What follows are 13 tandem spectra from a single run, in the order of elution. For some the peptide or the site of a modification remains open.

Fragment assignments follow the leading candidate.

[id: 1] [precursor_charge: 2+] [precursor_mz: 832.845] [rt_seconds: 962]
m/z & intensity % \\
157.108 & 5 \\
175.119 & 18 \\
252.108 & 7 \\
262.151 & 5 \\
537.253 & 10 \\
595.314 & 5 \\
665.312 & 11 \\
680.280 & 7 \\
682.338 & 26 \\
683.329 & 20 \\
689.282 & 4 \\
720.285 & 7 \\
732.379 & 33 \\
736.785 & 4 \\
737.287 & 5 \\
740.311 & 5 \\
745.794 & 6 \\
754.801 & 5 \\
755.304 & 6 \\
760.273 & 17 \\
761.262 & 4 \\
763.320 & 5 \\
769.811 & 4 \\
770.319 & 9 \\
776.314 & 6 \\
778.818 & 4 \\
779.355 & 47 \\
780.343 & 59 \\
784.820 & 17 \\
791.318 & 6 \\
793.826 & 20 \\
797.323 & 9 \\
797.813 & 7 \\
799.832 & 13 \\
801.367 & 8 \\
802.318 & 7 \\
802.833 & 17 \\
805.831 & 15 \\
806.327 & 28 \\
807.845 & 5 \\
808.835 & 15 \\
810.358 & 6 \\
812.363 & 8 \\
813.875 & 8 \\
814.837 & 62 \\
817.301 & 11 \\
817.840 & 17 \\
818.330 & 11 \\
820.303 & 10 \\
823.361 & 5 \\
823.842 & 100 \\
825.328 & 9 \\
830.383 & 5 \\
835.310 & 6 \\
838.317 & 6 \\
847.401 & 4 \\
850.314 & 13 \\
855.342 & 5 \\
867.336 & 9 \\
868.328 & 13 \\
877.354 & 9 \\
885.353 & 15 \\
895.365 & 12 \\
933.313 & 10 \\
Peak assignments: 823.842 parent-H2O^2+, 780.343 b6, 732.379 y6, 175.119 y1, 885.353 y7, 868.328 y7-NH3, 665.312 b5, 537.253 b4, 933.313 b7, 867.336 y7-H2O, 252.108 b2, 745.794 b12^2+, 755.304 y12-H2O^2+, 737.287 b12-H2O^2+ isotope, 763.320 b6-NH3, 157.108 y1-H2O, 595.314 y5, 262.151 y2, 736.785 b12-H2O^2+
First choice: HNERQDDHGYISR, carrying a calcium ion in place of two protons (+37.947 Da) at an undetermined site (prob. 90%)
Neutral mass: 1663.675 Da

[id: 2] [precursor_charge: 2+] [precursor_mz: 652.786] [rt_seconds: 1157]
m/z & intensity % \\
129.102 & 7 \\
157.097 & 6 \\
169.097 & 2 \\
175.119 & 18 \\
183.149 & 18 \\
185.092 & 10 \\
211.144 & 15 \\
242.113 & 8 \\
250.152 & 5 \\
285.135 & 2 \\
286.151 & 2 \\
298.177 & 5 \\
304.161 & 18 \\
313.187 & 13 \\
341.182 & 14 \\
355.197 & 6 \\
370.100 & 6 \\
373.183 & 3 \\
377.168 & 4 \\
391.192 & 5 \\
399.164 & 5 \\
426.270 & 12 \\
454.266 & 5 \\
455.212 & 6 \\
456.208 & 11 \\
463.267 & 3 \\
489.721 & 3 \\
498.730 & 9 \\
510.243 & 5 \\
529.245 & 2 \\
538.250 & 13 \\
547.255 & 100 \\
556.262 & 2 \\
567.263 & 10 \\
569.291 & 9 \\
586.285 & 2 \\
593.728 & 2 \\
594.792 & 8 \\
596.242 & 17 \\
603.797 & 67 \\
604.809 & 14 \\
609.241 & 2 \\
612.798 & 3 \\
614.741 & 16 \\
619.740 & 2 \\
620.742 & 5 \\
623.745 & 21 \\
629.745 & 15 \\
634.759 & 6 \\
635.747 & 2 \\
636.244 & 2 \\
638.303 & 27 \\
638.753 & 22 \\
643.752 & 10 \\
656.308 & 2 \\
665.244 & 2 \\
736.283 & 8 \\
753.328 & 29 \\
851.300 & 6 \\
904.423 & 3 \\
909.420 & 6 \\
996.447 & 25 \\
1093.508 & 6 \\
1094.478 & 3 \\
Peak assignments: 547.255 y11-H3PO4^2+, 603.797 parent-H3PO4^2+, 753.328 y7-H3PO4, 638.303 y6-H3PO4, 996.447 y10-H3PO4, 304.161 y2, 175.119 y1, 183.149 a2, 596.242 y11^2+, 211.144 b2, 341.182 int(PSGV), 426.270 a5, 456.208 int(PSGVD), 567.263 y5-H3PO4, 185.092 int(PS), 498.730 y10-H3PO4^2+, 569.291 b6, 242.113 int(PSG), 736.283 y6, 129.102 int(GV-CO), 157.097 int(GV), 355.197 b4, 1093.508 y11-H3PO4, 851.300 y7, 455.212 y9-H3PO4^2+, 909.420 y9-H3PO4, 298.177 b3, 510.243 y4-H3PO4, 454.266 b5, 377.168 y7-H3PO4^2+, 373.183 y3-H3PO4, 286.151 y2-H2O, 665.244 y5
First choice: IPSGVDAGHS[Phospho]ER (prob. 95%)
Mods: phosphorylation on S10
Molecular formula: C50H82N17O22P
Intensity explained: 71%
Bond coverage: 9 of 11
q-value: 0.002
Neutral mass: 1303.557 Da
Order not shown by the fragments: G8-S10

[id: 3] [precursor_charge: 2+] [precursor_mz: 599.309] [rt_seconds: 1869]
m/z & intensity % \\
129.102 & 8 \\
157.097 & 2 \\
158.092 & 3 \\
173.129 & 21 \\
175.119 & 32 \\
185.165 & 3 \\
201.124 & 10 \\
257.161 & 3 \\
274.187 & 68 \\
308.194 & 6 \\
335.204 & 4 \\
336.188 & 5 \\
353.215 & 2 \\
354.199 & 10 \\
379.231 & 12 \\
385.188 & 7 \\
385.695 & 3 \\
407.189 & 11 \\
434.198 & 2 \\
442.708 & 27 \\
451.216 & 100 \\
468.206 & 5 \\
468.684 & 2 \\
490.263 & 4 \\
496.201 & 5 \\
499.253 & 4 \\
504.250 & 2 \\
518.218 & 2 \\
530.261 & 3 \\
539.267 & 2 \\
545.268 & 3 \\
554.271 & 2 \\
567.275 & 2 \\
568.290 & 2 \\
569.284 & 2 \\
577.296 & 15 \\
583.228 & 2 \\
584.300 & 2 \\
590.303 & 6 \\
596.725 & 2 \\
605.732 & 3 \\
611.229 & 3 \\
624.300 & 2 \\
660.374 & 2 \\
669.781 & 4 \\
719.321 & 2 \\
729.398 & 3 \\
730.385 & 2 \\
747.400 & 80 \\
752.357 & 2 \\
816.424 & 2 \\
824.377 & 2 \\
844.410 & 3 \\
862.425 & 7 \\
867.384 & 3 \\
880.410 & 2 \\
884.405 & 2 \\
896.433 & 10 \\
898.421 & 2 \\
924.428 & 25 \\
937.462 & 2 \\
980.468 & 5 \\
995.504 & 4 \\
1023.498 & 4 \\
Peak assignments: 451.216 b4, 747.400 y7, 274.187 y2, 175.119 y1, 442.708 y8^2+, 924.428 b9, 173.129 a2, 201.124 b2, 896.433 a9, 590.303 parent-H2O^2+, 980.468 y9-NH3, 995.504 a10, 490.263 y4, 499.253 y9^2+, 1023.498 b10, 158.092 y1-NH3, 257.161 y2-NH3, 867.384 y8-NH3, 434.198 y8-NH3^2+, 884.405 y8, 660.374 y6
First choice: TVLDSGISEVR and a sodium ion in place of a proton (+21.982 Da), position not fixed by the fragments (prob. 90%)
Neutral mass: 1196.603 Da

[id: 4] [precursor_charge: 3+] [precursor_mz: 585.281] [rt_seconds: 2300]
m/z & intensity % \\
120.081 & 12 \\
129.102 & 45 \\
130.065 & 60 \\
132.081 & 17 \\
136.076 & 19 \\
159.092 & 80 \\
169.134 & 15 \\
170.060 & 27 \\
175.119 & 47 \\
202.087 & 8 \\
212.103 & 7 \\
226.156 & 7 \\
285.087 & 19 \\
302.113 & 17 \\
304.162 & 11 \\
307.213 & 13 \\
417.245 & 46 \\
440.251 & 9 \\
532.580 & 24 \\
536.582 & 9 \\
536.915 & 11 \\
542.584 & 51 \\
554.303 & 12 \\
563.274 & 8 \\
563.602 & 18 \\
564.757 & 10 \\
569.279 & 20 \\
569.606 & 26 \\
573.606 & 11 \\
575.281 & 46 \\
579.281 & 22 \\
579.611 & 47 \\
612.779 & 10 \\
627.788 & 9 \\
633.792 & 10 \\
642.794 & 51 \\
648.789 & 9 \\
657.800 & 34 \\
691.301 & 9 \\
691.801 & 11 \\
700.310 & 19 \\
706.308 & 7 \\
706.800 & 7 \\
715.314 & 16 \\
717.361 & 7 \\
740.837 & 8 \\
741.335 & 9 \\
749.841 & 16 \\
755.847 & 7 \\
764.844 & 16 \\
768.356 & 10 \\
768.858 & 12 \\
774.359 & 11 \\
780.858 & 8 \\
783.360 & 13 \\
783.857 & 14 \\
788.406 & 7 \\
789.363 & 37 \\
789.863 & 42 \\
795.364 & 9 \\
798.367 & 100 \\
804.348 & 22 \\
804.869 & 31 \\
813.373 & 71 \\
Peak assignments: no ion series assigned
First choice: unknown
Neutral mass: 1752.821 Da

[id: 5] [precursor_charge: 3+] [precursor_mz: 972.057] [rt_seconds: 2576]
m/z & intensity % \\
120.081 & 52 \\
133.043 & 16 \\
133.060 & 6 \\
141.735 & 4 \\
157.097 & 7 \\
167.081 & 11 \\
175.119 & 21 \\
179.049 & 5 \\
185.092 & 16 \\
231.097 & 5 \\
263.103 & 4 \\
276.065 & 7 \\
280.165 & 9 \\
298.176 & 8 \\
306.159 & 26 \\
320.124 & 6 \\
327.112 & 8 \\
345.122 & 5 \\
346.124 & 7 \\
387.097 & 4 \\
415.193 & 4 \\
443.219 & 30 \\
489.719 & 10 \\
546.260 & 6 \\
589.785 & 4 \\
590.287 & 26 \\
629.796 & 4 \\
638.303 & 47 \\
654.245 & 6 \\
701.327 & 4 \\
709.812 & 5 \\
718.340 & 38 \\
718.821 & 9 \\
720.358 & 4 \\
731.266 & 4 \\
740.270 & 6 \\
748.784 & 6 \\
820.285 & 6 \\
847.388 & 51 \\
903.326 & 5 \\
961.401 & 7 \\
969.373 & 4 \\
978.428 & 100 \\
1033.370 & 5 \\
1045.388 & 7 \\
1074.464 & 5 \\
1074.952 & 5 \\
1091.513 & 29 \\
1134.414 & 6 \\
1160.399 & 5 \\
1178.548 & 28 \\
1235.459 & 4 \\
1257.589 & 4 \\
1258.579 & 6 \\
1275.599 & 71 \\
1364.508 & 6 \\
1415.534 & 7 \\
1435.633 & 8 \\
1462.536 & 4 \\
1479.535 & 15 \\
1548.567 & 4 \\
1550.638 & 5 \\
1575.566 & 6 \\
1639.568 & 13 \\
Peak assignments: 978.428 y7, 1275.599 y10, 120.081 imm(F), 847.388 y6, 638.303 y10^2+, 718.340 y5, 443.219 y3, 1091.513 y8, 1178.548 y9, 590.287 y4, 306.159 y2, 175.119 y1, 185.092 int(PS), 133.043 imm(C(cam)), 1479.535 b13, 1639.568 b14, 167.081 int(PS-H2O), 489.719 y7^2+, 280.165 int(PSI-H2O), 298.176 int(PSI), 1435.633 y11, 327.112 int(C[Carbamidomethyl]PS-H2O), 276.065 int(DC[Carbamidomethyl]), 157.097 int(PS-CO), 346.124 int(TED), 961.401 y7-NH3, 1415.534 b13-CH4SO, 740.270 b13^2+, 1134.414 b10, 546.260 y8^2+, 820.285 b14^2+, 1364.508 b12, 1258.579 y10-NH3, 1575.566 b14-CH4SO, 320.124 b3, 903.326 b16-H2O^2+, 1033.370 b9, 345.122 int(C[Carbamidomethyl]PS), 231.097 int(ET), 709.812 y11-NH3^2+, 263.103 int(DF), 969.373 b9-CH4SO, 1257.589 y10-H2O, 731.266 b13-H2O^2+, 1235.459 b11, 415.193 y6-H2O^2+
First choice: GDFN[Deamidated]GQM[Oxidation]HETTEDC[Carbamidomethyl]PSIMEQFHMR (prob. 90%) or GDFNGQ[Deamidated]M[Oxidation]HETTEDC[Carbamidomethyl]PSIMEQFHMR (prob. 5%)
Mods: deamidation on N4, oxidation on M7 and carbamidomethylation on C14
Molecular formula: C119H176N34O44S4
Intensity explained: 89%
Bond coverage: 16 of 23
Neutral mass: 2913.149 Da
Order not shown by the fragments: G1-F3, N4-E9

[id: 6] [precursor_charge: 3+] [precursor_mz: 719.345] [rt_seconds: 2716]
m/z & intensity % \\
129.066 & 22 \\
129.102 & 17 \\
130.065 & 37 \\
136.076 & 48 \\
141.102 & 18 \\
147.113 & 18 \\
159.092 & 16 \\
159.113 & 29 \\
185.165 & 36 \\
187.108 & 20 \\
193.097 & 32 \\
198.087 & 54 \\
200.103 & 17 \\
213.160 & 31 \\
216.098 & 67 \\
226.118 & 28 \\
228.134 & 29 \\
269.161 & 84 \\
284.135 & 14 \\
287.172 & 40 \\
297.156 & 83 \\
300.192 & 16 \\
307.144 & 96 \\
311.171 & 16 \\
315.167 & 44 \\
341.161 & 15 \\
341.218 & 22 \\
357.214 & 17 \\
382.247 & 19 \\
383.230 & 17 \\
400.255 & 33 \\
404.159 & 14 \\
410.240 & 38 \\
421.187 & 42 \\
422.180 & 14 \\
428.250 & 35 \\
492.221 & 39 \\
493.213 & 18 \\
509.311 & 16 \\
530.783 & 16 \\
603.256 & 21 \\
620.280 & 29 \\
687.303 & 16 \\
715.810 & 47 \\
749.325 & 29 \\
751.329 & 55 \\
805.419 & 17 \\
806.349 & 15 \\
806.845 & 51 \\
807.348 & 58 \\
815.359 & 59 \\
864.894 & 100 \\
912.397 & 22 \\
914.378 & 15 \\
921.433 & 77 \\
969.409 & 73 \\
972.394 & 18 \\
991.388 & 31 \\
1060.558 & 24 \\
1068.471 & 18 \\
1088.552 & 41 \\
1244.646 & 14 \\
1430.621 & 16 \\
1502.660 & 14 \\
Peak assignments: no ion series assigned
First choice: unknown
Neutral mass: 2155.013 Da

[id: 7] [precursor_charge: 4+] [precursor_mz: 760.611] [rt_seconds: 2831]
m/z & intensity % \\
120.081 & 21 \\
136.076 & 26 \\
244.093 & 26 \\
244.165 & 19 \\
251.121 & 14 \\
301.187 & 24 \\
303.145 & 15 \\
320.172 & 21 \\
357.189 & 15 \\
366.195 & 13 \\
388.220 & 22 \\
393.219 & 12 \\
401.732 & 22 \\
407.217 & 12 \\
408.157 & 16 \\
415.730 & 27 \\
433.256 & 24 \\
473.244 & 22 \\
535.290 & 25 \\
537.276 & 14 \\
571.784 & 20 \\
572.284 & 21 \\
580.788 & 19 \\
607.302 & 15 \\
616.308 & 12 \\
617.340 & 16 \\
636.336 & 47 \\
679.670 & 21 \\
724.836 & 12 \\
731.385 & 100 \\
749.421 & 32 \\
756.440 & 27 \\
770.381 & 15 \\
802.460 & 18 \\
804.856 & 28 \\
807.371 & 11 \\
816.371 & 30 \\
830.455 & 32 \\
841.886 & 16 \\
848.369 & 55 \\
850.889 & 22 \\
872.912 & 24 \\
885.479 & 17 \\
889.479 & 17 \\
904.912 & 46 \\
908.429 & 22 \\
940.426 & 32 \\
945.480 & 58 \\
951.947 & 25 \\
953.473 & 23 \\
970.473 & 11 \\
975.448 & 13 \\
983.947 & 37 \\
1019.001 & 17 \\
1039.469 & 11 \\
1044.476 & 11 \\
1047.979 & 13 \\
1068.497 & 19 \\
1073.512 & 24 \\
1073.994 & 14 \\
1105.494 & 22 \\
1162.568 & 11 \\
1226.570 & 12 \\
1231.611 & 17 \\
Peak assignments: no ion series assigned
First choice: no confident match
Neutral mass: 3038.415 Da

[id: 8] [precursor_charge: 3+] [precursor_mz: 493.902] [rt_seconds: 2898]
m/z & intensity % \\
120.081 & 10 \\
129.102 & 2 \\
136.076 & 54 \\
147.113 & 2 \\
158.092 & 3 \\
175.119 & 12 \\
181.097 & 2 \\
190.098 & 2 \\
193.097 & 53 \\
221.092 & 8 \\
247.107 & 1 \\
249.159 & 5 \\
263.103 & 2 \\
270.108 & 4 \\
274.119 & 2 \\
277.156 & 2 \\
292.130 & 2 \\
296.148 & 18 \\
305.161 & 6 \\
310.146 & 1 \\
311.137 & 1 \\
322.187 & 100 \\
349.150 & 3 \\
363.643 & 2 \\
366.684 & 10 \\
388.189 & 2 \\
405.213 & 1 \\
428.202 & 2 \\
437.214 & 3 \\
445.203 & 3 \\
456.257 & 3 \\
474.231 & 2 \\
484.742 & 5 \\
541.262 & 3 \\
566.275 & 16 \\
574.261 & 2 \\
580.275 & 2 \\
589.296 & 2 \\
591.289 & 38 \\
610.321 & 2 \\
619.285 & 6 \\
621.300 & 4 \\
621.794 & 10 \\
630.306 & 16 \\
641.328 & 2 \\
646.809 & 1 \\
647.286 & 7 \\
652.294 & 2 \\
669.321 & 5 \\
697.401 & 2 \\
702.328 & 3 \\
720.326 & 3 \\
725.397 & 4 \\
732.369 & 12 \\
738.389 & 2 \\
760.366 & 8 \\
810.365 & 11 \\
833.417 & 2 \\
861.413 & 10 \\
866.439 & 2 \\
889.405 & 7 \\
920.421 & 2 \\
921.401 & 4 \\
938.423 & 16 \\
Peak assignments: no ion series assigned
First choice: unknown
Neutral mass: 1478.684 Da

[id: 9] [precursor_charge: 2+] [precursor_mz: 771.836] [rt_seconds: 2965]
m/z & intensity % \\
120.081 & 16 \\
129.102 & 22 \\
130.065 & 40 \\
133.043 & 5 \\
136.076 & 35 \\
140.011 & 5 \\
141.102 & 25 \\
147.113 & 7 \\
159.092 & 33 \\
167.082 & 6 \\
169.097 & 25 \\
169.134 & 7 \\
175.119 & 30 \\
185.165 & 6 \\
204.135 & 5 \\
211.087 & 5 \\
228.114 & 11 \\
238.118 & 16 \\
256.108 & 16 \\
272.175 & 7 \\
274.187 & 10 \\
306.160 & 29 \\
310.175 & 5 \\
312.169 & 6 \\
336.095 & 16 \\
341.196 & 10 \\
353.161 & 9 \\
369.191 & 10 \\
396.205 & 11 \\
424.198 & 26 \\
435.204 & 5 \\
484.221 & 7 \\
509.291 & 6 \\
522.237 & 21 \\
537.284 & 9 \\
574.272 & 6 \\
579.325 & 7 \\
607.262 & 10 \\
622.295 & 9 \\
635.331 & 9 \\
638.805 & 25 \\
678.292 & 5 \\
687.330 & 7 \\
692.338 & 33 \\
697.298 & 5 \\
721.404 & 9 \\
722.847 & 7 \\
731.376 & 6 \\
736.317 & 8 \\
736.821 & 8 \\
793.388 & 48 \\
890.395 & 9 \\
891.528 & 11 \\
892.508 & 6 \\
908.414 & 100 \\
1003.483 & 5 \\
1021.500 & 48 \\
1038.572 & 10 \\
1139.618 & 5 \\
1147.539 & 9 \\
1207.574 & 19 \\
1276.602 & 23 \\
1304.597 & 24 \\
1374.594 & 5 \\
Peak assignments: 908.414 y8, 1021.500 y9, 793.388 y7, 159.092 imm(W), 692.338 y6, 175.119 y1, 306.160 y2, 424.198 b4-H3PO4, 638.805 y11-H3PO4^2+, 169.097 b2, 141.102 a2, 1276.602 y11-H3PO4, 522.237 y4, 1207.574 y10, 336.095 b3, 238.118 b3-H3PO4, 537.284 b5-H3PO4, 890.395 y8-H2O, 736.821 y12^2+ isotope, 736.317 y12^2+, 722.847 parent-H3PO4^2+, 687.330 y12-H3PO4^2+, 1003.483 y9-H2O, 435.204 y3, 1374.594 y11
First choice: APS[Phospho]WIDTGLSEMR (prob. 99%)
Mods: phosphorylation on S3
Molecular formula: C63H100N17O24PS
Intensity explained: 59%
Bond coverage: 11 of 12
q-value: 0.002
Neutral mass: 1541.657 Da
Order not shown by the fragments: G8-L9

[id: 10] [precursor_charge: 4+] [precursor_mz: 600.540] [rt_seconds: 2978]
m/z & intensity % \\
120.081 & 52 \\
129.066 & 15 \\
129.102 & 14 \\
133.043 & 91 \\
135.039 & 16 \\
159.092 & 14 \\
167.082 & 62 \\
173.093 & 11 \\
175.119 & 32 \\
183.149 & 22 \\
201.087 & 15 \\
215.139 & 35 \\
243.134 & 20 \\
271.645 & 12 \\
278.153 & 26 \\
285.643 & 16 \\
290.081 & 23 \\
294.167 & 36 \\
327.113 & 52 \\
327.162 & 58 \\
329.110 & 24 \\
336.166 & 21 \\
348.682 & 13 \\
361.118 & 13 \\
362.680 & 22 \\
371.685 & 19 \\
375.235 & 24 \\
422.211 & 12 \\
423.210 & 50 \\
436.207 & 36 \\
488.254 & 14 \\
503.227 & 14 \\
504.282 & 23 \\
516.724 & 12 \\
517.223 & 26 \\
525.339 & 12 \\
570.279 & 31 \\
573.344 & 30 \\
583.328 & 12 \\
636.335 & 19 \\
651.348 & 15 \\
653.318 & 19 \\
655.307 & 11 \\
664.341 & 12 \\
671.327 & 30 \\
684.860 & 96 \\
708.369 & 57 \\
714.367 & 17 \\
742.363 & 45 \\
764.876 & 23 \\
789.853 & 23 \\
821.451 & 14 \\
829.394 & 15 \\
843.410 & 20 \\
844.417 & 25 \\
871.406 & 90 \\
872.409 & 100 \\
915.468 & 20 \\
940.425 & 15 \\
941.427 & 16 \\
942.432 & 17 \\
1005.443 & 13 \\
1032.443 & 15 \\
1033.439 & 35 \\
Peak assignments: 872.409 b7 isotope, 684.860 y12^2+, 133.043 imm(C(cam)), 871.406 b7, 327.162 b5-H2O^2+, 708.369 y6, 120.081 imm(F), 423.210 b3, 742.363 b6, 436.207 b7^2+, 294.167 b2, 175.119 y1, 570.279 b4, 671.327 b5, 375.235 y3, 290.081 int(EC[Carbamidomethyl]), 764.876 y13^2+, 789.853 b13^2+, 504.282 y4, 362.680 b6-H2O^2+, 336.166 b5^2+, 843.410 a7, 371.685 b6^2+, 636.335 y11^2+, 653.318 b5-H2O, 714.367 a6, 285.643 b4^2+, 829.394 y14^2+, 651.348 y5, 201.087 int(AE), 821.451 y7, 361.118 int(AEC[Carbamidomethyl]), 173.093 int(TA)
First choice: RHEFTAEC[Carbamidomethyl]PSVLELGFETVR, carrying a sodium ion in place of a proton (+21.982 Da) at an undetermined site (prob. 90%)
Neutral mass: 2398.131 Da

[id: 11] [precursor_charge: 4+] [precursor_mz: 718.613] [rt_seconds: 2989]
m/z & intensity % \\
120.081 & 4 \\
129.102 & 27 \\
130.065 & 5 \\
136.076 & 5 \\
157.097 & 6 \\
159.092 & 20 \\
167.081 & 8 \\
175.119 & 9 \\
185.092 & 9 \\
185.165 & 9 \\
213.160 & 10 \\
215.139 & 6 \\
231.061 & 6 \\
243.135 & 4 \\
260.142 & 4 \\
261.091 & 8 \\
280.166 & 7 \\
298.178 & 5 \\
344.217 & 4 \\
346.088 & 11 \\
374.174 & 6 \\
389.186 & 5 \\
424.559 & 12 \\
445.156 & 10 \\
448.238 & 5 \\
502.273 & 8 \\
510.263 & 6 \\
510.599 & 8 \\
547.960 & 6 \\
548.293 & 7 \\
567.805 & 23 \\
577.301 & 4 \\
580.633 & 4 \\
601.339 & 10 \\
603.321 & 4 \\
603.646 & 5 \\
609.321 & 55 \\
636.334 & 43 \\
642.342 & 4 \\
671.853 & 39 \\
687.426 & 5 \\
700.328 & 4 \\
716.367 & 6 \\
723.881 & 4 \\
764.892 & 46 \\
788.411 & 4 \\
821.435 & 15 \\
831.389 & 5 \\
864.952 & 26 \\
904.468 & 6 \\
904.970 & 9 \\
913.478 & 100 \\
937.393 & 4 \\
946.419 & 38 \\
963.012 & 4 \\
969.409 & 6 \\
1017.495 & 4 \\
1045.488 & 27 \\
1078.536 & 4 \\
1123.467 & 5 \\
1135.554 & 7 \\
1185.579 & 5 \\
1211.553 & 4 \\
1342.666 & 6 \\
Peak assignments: 913.478 y16^2+, 609.321 y16^3+, 764.892 y13^2+, 636.334 y11^2+, 671.853 y12^2+, 946.419 b8, 1045.488 b9, 864.952 y15^2+, 567.805 y10^2+, 159.092 imm(W), 821.435 y14^2+, 424.559 y11^3+, 346.088 int(DDD), 213.160 int(IV), 601.339 b5, 445.156 int(VDDD), 175.119 y1, 185.092 int(PS), 904.970 y16-NH3^2+, 185.165 int(IV-CO), 502.273 b4, 261.091 int(ME), 510.599 y13^3+ isotope, 167.081 int(PS-H2O), 548.293 y14^3+ isotope, 280.166 int(PSL-H2O), 1135.554 y20^2+, 547.960 y14^3+, 374.174 int(MEI), 904.468 y16-H2O^2+, 157.097 int(PS-CO), 716.367 b6, 510.263 y13^3+, 215.139 int(EI-CO), 1342.666 b12, 231.061 int(DD), 448.238 y12^3+, 687.426 y6, 298.178 int(PSL), 831.389 b7, 389.186 b3, 260.142 b2, 642.342 y17^3+, 344.217 y6^2+, 1211.553 b11-H2O, 243.135 int(EI), 120.081 imm(F), 1017.495 a9, 963.012 y17^2+
First choice: KMEIVDDDVPSLWAHGFQDRVASVR as its M+1 isotope (prob. 99%)
Mods: none
Molecular formula: C126H196N36O39S
Intensity explained: 89%
Bond coverage: 16 of 24
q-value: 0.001
Neutral mass: 2870.423 Da (M+1 peak)
Order not shown by the fragments: K1-M2, G16-D19, R20-V24

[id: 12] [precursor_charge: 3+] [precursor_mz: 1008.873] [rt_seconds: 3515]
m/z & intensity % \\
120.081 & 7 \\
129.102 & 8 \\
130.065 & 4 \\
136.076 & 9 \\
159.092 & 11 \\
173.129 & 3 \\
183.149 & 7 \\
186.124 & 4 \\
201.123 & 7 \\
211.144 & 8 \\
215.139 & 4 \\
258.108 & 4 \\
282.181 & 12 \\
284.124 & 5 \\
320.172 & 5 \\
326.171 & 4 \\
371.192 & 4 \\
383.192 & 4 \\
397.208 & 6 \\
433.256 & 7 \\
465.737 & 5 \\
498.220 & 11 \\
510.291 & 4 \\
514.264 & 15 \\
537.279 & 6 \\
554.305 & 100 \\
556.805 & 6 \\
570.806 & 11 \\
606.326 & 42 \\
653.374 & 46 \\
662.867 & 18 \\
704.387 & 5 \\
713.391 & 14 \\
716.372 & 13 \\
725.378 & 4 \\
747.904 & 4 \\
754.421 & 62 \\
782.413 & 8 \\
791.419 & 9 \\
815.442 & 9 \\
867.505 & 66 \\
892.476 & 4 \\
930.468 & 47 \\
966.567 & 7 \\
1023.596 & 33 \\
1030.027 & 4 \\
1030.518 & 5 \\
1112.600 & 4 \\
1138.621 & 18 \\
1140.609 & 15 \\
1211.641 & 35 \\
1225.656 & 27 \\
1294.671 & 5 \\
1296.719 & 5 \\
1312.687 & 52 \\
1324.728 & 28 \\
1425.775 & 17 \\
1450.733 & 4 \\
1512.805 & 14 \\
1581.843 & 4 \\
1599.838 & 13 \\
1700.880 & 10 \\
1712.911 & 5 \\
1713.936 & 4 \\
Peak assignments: 554.305 y5, 867.505 y8, 754.421 y7, 1312.687 y13, 930.468 b8, 653.374 y6, 606.326 b11^2+, 1211.641 b11, 1023.596 y10, 1324.728 b12, 1225.656 y12, 1138.621 y11, 662.867 b12^2+, 1425.775 b13, 514.264 b9^2+, 1140.609 b10, 1512.805 b14, 713.391 b13^2+, 1599.838 b15, 716.372 b6, 282.181 int(IPA), 570.806 b10^2+, 498.220 int(PADVD), 1700.880 y17, 815.442 b7, 791.419 b15-H2O^2+, 136.076 imm(Y), 129.102 y1-H2O, 211.144 int(IP), 433.256 b3, 201.123 int(SL), 966.567 y9, 183.149 int(IP-CO), 537.279 y5-NH3, 397.208 int(IPAD), 320.172 b2, 1712.911 b16, 284.124 int(PAD), 704.387 b13-H2O^2+, 1294.671 y13-H2O, 465.737 b8^2+, 747.904 b14-H2O^2+, 215.139 int(IT), 326.171 int(DPL), 383.192 int(PADV), 1030.027 b20^2+, 173.129 int(SL-CO)
First choice: YRIPADVDPLAITSSLSSDGVLTVN[Ammonia-loss]GPRK (prob. 65%)
Neutral mass: 3023.597 Da

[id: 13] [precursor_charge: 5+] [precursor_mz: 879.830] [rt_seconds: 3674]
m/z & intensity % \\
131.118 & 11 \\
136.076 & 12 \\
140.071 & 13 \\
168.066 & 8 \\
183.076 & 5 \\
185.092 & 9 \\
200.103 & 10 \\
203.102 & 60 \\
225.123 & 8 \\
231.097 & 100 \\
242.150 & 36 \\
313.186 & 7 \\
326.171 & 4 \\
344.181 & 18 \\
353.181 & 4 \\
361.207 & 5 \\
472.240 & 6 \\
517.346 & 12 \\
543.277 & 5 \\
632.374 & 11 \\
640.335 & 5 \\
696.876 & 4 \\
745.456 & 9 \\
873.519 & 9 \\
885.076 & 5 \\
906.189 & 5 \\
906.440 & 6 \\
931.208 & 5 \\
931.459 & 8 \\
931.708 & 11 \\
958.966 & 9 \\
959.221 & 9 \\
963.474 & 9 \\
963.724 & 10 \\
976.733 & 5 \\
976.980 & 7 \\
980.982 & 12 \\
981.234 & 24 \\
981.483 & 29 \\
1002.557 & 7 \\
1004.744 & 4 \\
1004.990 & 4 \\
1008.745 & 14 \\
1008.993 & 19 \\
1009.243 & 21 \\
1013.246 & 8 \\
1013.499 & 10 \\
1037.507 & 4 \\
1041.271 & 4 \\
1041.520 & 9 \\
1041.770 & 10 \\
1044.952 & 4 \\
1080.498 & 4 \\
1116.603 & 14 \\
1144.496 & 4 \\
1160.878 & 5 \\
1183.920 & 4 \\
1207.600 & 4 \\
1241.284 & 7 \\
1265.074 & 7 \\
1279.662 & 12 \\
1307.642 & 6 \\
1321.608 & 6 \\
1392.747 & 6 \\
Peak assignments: 231.097 b2, 203.102 a2, 242.150 int(LQ), 344.181 b3, 1116.603 y9, 517.346 y4, 136.076 imm(Y), 1279.662 y10, 632.374 y5, 200.103 int(QA), 745.456 y6, 873.519 y7, 313.186 int(LQA), 1002.557 y8, 472.240 b4, 1392.747 y11, 543.277 b5, 640.335 y10^2+, 885.076 y21^3+, 326.171 b3-H2O, 696.876 y11^2+
First choice: TELQAQTAALEQAIRDAHEC[Carbamidomethyl]YDDEIQLYNEQIDTLRK as its M+3 isotope (prob. 85%)
Mods: carbamidomethylation on C20
Molecular formula: C186H295N53O68S
Intensity explained: 49%
Bond coverage: 13 of 36
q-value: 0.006
Neutral mass: 4394.114 Da (M+3 peak)
Order not shown by the fragments: T1-E2, Q6-D16, A17-Q26, T34-K37

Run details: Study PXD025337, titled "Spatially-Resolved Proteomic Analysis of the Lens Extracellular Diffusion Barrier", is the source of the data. Species sampled: Bos taurus. The sample: material: lens cortex (laser capture microdissected). The protease used was trypsin. Acquisition details: instrument Q Exactive Plus, fragmentation HCD.